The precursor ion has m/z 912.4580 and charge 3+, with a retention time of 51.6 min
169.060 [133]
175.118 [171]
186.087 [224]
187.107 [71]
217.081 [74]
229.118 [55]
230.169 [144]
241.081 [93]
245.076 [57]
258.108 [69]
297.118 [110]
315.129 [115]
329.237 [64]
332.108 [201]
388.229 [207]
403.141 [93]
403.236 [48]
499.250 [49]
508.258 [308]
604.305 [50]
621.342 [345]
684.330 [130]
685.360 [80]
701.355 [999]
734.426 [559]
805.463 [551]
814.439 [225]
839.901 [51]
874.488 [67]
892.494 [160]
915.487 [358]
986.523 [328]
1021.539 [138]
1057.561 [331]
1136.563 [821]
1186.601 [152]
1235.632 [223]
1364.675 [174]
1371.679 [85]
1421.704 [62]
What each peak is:
175.118,y1
186.087,GQ internal
217.081,SE internal
229.118,DI internal
230.169,cleaved tag
245.076,ED internal
258.108,QE internal
297.118,EGQ-H2O internal
315.129,EGQ internal
332.108,SED internal
388.229,y4
508.258,b2
604.305,y6
621.342,b3
684.330,y7-NH3
701.355,y7
734.426,b4
805.463,b5
814.439,y8
874.488,b6-H2O
892.494,b6
915.487,y9
986.523,y10
1021.539,b7
1057.561,y11
1136.563,b8
1186.601,y12
1235.632,b9
1364.675,b10
1371.679,y14
1421.704,b11
Plausible peptides:
#1 (+229.16)-YDILASEDVEGQEAATLPSEGGVR [0.99]
Formula: C114[13C]4H188N29[15N]O44 | Calculated mass: 2734.3500 Da | Mass error: +0.8 ppm | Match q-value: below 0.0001 | Protein's organism: Homo sapiens | Neutral mass: 2734.352 Da | Residues whose order the peaks leave open: Y1-D2, S19-E20, G21-V23

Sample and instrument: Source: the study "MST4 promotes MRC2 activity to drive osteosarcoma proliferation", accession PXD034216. Sample: Homo sapiens. Recorded for this sample: strain: SaOS-2; material: osteosarcoma cells; tmt mix: MST4 overexpression and empty vector control, three replicates each. For digestion, trypsin was used. Mass spectrometer Orbitrap Fusion, fragmentation HCD.